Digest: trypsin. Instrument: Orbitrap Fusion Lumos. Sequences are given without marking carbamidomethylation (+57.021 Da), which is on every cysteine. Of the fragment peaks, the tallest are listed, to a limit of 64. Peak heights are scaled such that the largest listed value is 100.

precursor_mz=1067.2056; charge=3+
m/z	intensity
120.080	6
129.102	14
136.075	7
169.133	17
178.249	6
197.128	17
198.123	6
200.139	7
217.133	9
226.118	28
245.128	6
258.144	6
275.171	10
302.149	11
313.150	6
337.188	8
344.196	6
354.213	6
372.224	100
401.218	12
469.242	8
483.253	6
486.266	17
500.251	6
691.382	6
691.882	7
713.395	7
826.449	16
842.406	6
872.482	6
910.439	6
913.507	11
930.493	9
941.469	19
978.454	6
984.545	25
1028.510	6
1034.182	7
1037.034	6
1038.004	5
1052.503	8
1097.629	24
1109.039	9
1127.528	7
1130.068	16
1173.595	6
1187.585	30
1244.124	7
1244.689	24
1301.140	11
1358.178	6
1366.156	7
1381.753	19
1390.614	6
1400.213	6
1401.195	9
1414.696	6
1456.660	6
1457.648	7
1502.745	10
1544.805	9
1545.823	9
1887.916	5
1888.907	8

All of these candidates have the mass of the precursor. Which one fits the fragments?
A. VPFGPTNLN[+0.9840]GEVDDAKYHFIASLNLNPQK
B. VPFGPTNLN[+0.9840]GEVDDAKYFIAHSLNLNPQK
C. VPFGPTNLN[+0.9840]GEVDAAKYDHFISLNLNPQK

Final answer: A, VPFGPTNLN[+0.9840]GEVDDAKYHFIASLNLNPQK.

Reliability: almost certain
Assigned peaks: 120.080 [imm. F] | 129.102 [y1-H2O] | 136.075 [imm. Y] | 169.133 [a2] | 197.128 [b2] | 198.123 [int PQ-CO] | 200.139 [int AK] | 217.133 [int PF-CO] | 226.118 [int PQ] | 245.128 [int PF] | 258.144 [y2-NH3] | 275.171 [y2] | 302.149 [int PFG] | 313.150 [int PTN] | 344.196 [b3] | 354.213 [y3-H2O] | 372.224 [y3] | 401.218 [b4] | 469.242 [y4-NH3] | 486.266 [y4] | 500.251 [int PFGPT] | 691.382 [y12²⁺] | 691.882 [y12²⁺ M+1] | 713.395 [y6] | 826.449 [b8] | 872.482 [y15²⁺] | 913.507 [y8] | 941.469 [b9] | 978.454 [b18²⁺] | 984.545 [y9] | 1028.510 [y18-NH3²⁺] | 1034.182 [y28³⁺] | 1037.034 [y18²⁺] | 1097.629 [y10] | 1127.528 [b11] | 1130.068 [y20²⁺] | 1187.585 [b22²⁺] | 1244.124 [b23²⁺] | 1244.689 [y11] | 1301.140 [b24²⁺] | 1381.753 [y12] | 1400.213 [y25²⁺] | 1414.696 [b26²⁺] | 1456.660 [b14] | 1544.805 [y13]